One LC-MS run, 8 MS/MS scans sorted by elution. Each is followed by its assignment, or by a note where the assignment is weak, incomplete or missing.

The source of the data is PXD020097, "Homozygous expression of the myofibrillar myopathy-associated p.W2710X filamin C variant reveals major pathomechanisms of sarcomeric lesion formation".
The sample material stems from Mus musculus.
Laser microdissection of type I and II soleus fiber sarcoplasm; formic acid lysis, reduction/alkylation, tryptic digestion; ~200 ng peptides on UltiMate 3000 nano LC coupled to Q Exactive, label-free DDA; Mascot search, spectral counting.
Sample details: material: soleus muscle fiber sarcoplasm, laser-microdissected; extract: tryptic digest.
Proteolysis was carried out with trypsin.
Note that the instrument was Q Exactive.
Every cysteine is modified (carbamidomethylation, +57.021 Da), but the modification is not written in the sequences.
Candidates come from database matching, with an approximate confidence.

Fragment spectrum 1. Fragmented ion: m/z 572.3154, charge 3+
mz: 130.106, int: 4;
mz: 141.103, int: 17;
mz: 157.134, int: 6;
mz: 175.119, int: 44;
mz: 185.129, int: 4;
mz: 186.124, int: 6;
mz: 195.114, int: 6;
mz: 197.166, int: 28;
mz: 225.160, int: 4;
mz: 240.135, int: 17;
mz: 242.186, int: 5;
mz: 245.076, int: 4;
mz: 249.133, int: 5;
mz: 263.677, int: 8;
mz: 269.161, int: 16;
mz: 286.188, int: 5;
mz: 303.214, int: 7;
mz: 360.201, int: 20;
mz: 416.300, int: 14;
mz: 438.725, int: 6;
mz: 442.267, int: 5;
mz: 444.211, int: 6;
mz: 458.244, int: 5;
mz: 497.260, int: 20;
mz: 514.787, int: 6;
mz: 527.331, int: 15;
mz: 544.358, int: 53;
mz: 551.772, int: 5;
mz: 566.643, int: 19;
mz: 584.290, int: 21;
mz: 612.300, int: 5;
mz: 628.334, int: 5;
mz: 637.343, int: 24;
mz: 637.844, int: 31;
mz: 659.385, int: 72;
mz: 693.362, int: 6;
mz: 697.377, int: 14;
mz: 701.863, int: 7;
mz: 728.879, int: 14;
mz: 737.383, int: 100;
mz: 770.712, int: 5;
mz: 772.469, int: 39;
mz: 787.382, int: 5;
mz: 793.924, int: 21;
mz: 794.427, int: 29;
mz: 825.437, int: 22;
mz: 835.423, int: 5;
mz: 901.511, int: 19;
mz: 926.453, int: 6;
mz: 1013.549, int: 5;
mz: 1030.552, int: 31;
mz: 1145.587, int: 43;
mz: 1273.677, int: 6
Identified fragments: no assignments
First choice: unassigned

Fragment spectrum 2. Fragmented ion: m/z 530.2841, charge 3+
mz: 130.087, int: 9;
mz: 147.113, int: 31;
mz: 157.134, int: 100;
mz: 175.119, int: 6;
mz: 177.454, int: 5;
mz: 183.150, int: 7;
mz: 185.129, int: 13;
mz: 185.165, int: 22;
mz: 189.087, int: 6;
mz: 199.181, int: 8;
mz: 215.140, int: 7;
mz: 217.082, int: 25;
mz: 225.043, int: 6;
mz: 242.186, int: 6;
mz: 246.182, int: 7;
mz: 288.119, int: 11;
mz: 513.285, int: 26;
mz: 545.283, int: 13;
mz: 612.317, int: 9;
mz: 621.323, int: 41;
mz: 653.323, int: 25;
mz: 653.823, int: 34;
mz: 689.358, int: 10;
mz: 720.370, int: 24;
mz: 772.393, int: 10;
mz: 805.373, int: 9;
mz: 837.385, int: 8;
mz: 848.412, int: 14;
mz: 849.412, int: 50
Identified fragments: no assignments
First choice: unknown

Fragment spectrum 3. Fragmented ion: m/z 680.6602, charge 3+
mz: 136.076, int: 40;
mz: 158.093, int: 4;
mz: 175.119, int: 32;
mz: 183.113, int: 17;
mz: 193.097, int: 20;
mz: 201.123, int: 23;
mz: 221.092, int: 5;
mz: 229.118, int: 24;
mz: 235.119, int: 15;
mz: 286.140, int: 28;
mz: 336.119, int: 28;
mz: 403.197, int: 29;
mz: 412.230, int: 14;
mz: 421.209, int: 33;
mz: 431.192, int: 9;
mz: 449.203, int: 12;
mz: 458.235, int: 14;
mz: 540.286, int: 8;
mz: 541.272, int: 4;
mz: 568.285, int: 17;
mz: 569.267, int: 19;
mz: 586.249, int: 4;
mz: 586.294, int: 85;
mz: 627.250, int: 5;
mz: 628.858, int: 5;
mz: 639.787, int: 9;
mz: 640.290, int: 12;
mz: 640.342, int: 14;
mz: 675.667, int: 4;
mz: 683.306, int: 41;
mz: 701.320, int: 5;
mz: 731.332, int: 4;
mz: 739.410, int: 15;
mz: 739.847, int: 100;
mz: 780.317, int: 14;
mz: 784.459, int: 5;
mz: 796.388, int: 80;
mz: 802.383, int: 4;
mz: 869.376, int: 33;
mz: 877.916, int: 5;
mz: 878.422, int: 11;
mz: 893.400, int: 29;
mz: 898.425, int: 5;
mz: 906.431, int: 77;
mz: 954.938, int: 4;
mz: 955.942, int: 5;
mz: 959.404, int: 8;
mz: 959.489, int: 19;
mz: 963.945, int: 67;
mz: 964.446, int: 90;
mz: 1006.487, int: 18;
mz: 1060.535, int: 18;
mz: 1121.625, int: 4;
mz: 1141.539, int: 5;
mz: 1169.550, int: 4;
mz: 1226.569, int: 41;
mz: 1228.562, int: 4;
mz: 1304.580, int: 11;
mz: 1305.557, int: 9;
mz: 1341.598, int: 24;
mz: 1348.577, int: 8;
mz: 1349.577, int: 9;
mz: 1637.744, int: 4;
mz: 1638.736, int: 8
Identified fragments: 175.12 y1 +R | 458.24 y4 +PAD | 586.29 y5 +Q | 701.32 y6 +D | 959.40 y8 +EE | 639.79 y10(2+) +YR | 683.31 y11(2+) +S | 739.85 y12(2+) +I | 796.39 y13(2+) +I | 877.92 y14(2+) +Y | 906.43 y15(2+) +G | 963.95 y16(2+) +D | 229.12 b2 +ID | 286.14 b3 +G | 449.20 b4 +Y | 158.09 y1-NH3 | 568.29 y5-H2O | 569.27 y5-NH3 | 1348.58 y11-NH3 | 731.33 y12-NH3(2+) | 954.94 y16-H2O(2+) | 431.19 b4-H2O | 201.12 a2 | 421.21 a4 | 193.10 internal-GY-CO | 221.09 internal-GY | 336.12 internal-DGY | 136.08 imm. Y | 640.29 y10(2+) isotope | 964.45 y16(2+) isotope | 1349.58 y11-NH3 isotope
First choice: IDGYIISYREEDQPADR, probability 0.99

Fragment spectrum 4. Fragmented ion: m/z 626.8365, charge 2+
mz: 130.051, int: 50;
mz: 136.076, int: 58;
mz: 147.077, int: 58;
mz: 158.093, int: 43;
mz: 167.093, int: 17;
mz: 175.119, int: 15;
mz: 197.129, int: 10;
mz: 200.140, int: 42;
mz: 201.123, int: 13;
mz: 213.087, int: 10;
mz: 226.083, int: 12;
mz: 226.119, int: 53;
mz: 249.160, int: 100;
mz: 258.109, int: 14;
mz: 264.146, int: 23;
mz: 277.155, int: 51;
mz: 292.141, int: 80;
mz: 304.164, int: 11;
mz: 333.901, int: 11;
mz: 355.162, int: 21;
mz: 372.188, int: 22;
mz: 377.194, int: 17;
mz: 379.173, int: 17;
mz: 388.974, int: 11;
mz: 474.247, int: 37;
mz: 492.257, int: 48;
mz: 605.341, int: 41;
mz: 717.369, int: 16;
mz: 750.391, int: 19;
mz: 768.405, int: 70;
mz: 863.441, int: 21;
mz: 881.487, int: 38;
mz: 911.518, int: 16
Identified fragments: no assignments
First choice: no peptide assigned

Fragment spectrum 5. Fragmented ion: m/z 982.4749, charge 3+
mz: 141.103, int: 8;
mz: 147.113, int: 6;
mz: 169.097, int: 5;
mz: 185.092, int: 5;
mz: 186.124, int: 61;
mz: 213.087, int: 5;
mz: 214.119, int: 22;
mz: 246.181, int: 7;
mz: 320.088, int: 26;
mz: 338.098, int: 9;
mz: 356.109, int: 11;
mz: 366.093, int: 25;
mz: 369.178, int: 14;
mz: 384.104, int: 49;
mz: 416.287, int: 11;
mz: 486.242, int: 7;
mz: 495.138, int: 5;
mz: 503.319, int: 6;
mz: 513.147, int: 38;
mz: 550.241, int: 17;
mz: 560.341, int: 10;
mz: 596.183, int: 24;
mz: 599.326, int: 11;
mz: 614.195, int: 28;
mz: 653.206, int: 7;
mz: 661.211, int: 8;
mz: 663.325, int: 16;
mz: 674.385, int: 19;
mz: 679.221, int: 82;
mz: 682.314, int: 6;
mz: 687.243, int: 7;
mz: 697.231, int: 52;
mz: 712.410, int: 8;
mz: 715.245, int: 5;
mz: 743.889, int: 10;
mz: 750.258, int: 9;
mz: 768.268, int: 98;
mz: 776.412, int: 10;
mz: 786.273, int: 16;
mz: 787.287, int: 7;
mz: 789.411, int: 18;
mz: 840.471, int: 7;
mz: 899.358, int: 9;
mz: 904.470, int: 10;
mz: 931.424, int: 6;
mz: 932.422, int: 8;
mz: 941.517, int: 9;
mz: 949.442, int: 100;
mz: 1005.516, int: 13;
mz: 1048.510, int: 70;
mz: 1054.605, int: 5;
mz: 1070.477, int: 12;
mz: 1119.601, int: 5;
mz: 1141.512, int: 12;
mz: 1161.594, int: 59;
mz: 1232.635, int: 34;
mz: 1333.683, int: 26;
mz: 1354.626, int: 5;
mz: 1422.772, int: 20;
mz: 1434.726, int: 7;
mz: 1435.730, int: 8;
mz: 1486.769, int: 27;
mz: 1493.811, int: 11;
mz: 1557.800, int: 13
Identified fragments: no assignments
First choice: not identified

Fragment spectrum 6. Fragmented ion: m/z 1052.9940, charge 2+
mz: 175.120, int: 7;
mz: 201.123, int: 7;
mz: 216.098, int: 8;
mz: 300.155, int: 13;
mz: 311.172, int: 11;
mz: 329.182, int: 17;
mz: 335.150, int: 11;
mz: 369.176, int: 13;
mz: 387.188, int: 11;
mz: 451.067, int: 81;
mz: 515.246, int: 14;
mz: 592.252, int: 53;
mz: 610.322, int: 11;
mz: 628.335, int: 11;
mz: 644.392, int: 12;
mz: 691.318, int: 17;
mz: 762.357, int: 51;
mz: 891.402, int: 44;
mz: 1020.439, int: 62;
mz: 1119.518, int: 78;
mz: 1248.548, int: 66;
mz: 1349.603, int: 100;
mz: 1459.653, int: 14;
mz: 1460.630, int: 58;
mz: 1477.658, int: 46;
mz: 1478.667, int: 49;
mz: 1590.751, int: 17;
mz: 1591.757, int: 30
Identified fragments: no assignments
First choice: unassigned

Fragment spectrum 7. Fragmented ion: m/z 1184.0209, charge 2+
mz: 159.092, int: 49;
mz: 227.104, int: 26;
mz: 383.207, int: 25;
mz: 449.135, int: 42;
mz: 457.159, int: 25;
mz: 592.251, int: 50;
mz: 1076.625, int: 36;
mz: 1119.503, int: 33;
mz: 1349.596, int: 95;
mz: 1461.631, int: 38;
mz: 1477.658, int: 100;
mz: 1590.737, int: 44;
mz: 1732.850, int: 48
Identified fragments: 592.25 y4 | 1349.60 y11 | 1477.66 y12 +Q | 1590.74 y13 +L | 449.14 b4 | 1119.50 b10
First choice: M(ox)DADLSQLQTEVEEAVQECR, probability 0.90

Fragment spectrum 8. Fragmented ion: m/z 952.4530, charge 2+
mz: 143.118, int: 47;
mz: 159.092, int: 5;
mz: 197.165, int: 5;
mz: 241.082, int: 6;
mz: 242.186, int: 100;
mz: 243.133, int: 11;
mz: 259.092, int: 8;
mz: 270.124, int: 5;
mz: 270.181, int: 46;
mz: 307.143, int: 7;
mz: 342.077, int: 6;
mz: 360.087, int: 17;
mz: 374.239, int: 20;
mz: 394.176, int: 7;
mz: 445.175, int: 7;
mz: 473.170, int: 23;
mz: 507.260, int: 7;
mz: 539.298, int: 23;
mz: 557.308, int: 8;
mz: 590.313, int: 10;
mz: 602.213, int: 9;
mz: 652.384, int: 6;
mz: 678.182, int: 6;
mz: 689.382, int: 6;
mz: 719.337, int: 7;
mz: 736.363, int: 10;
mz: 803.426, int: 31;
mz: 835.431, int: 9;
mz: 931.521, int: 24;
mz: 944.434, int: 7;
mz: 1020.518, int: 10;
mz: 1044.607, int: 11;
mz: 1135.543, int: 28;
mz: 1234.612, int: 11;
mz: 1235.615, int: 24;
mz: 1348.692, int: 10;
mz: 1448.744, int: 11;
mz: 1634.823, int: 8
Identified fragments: no assignments
First choice: unassigned